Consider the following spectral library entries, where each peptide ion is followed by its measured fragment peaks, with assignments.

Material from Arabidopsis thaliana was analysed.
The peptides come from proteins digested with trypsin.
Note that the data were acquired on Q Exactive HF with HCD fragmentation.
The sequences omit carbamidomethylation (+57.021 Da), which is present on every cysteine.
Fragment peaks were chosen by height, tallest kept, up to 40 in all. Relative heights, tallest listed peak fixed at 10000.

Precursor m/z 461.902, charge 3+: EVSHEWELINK
102.055[3091] a1
110.072[1816] immonium H
120.081[2546]
129.102[4463] y1-H2O
130.065[6675]
130.086[1218] y1-NH3
136.076[1163]
147.113[2705] y1
159.092[2357] immonium W
175.119[1268]
183.113[9077]
199.181[1228]
201.123[2452] a2
209.149[1294]
211.109[1326] b2-H2O
225.098[3804] internal SH
226.119[2214]
228.134[1120] internal IN
244.129[2427] y2-NH3
261.156[10000] y2
312.178[1515]
354.141[1859] internal SHE
361.666[6436]
374.239[5942] y3
407.203[1054]
435.199[2566] b4-H2O
475.243[1897]
487.324[6333] y4
536.249[1212]
540.221[910] internal SHEW
564.242[5811] b5-H2O
569.287[897] y9-H2O(2+)
578.295[1346] y9(2+)
598.355[1884] y5-H2O
616.364[2052] y5
622.312[1348]
722.322[1353]
737.336[2050]
750.316[4419] b6-H2O
879.363[3735] b7-H2O
Assignment confidence: 0.99

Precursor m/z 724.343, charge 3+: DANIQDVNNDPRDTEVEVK
129.102[3206] y1-H2O
130.086[1564] y1-NH3
147.113[3926] y1
159.077[3742] a2
187.071[4665] b2
197.128[2800]
200.140[2624]
215.139[7626]
225.124[2532]
241.082[1683]
243.134[2304]
246.181[4849] y2
258.142[1125]
259.091[2110]
276.156[3007]
301.114[10000] b3
302.094[3580]
341.216[1639]
375.223[2035] y3
386.203[2014] a4
414.198[2191] b4
432.263[981]
454.265[1984]
479.194[1558]
536.785[9156] y9(2+)
546.288[5573]
551.320[4635]
659.372[2381]
708.336[1556] y12(2+)
757.874[2010] y13(2+)
815.388[5588] y14(2+)
819.404[5008] y7
870.907[3131] y15-NH3(2+)
879.419[5927] y15(2+)
930.433[1687]
935.961[1944] y16(2+)
947.461[2604]
1072.564[2641] y9
1076.504[3291]
1205.548[3858]
Assignment confidence: 0.99

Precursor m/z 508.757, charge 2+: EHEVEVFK
102.056[909] a1
110.072[2302] immonium H
120.081[5771] immonium F
129.102[10000] y1-H2O
130.087[2932] y1-NH3
136.076[3464]
147.113[4829] y1
166.061[605]
175.119[912]
201.123[1921] internal EV-CO
210.014[3237]
215.921[494]
221.103[2454]
229.119[937] internal EV
249.099[6362] b2-H2O
267.110[4412] b2
294.182[3242] y2
302.082[748]
358.091[493]
358.158[787]
368.650[475]
378.141[2371] b3-H2O
393.255[508]
396.151[979] b3
444.235[2566] y7(2+)
449.216[531]
477.212[2135] b4-H2O
499.752[5781] prec-H2O(2+)
522.294[735] y4
606.252[3650] b5-H2O
621.360[2156] y5
624.263[858] b5
658.341[2009]
659.343[2910]
705.322[1854] b6-H2O
723.332[1725] b6
732.382[526]
750.406[3796] y6
787.433[492]
1001.386[560]
Assignment confidence: 0.99